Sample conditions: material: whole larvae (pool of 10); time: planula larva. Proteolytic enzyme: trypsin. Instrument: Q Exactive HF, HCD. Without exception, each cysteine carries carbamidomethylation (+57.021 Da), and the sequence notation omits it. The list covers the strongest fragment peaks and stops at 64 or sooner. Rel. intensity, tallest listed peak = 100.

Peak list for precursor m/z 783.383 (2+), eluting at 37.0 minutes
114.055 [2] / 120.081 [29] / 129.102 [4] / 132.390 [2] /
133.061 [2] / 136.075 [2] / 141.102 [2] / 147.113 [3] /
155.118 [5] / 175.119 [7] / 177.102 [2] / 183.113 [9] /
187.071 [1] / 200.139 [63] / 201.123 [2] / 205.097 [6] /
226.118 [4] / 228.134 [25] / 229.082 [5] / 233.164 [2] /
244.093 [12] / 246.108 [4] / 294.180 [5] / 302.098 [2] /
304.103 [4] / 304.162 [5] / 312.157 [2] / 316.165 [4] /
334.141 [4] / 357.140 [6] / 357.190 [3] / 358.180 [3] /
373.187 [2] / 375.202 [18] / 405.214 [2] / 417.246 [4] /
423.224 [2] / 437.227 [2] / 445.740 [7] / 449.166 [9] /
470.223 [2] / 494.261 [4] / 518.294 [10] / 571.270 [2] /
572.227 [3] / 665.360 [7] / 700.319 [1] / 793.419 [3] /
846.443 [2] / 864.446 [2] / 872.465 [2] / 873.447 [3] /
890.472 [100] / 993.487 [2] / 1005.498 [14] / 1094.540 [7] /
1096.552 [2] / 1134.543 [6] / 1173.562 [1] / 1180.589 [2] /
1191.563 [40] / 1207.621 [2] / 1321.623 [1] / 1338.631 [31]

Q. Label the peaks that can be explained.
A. 175.119 (y1 +R), 304.162 (y2 +E), 417.246 (y3 +I), 518.294 (y4 +T), 665.360 (y5 +F), 793.419 (y6 +Q), 890.472 (y7 +P), 445.740 (y7^2), 1005.498 (y8 +D), 1134.543 (y9 +E), 1191.563 (y10 +G), 1338.631 (y11 +F), 228.134 (b2 +NL), 375.202 (b3 +F), 872.465 (y7-H2O), 873.447 (y7-NH3), 437.227 (y7-NH3^2), 1173.562 (y10-H2O), 357.190 (b3-H2O), 200.139 (a2), 177.102 (FG-CO internal), 187.071 (GE internal), 205.097 (FG internal), 226.118 (PQ internal), 302.098 (GED internal), 334.141 (FGE internal), 373.187 (PQF internal), 449.166 (FGED internal), 120.081 (immonium F)

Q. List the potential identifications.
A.
1. NLFGEDPQFTIER (secure, 99%)

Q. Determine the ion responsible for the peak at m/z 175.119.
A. m/z 175.119 corresponds to y1, i.e. the last residue (R), charge 1+.